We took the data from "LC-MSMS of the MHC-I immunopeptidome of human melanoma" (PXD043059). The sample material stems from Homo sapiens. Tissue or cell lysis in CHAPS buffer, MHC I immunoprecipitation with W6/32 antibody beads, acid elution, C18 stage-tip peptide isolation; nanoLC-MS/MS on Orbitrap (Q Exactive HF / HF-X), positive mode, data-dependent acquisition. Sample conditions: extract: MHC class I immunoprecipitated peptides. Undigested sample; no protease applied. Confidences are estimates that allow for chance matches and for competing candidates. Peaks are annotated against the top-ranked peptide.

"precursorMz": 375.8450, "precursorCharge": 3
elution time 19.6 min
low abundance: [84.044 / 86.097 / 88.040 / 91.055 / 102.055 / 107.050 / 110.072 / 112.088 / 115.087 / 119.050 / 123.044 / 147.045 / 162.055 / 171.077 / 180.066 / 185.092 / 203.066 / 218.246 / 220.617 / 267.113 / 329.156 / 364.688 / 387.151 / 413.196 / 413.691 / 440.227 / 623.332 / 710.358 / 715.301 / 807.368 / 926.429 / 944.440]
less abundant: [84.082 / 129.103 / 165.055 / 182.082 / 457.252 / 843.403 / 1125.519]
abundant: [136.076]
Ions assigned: 182.082 y1 +Y; 457.252 b4; 364.688 b7(2+) +PSS; 843.403 b8 +D; 944.440 b9 +T; 440.227 b4-NH3; 220.617 b4-NH3(2+); 623.332 b6-H2O; 710.358 b7-H2O; 413.196 b8-H2O(2+); 413.691 b8-NH3(2+); 926.429 b9-H2O; 1125.519 parent; 185.092 PS internal; 203.066 SD internal; 329.156 GRD internal; 387.151 DPSS internal; 84.082 Imm-K-NH3; 88.040 Imm-D; 112.088 Imm-R-NH3; 136.076 Imm-Y
Plausible peptides:
1. KGRDPSSDTY, good
Elemental formula: C46H72N14O19 | Calculated mass: 1124.5098 Da | Precursor mass error: +3.0 ppm | Intensity explained: 70% | Backbone bonds with an ion: 4 of 9 | Neutral mass: 1124.513 Da | Residues whose order the peaks leave open: K1-D4, P5-S7